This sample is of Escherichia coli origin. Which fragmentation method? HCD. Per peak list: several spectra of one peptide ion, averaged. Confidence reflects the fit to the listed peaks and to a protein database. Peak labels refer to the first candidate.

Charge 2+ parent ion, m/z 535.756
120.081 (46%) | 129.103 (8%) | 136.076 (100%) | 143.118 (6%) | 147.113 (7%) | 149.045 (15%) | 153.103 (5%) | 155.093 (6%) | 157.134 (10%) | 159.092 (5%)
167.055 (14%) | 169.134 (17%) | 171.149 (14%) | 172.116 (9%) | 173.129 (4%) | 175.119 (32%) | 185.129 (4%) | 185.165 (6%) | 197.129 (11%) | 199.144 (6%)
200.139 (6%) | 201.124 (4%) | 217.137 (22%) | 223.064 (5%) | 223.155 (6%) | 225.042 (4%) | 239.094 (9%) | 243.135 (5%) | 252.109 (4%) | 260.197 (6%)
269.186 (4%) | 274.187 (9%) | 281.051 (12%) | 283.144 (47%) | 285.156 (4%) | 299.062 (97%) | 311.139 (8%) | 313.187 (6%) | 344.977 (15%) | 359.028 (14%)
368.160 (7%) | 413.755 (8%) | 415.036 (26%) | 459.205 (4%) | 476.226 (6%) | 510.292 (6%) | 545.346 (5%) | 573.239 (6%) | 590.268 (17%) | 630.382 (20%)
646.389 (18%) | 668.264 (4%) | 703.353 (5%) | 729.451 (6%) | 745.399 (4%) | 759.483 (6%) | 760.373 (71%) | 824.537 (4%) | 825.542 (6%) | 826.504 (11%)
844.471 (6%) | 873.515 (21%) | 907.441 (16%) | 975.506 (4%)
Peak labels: imm. Y (136.076), y6 (760.373), a2 (283.144), imm. F (120.081), y1 (175.119), y4 (590.268), y7 (907.441), b2 (311.139), b3 (368.160), y3 (476.226), y4-NH3 (573.239), imm. W (159.092), y5 (703.353), internal-GIN (285.156)
Potential peptides:
* YFGINWDR, confident, 99%
PTMs: none
Chemical formula: C51H67N13O13
Cleavages seen: 6 of 7
Protein: Proline--tRNA ligase (proS, P16659)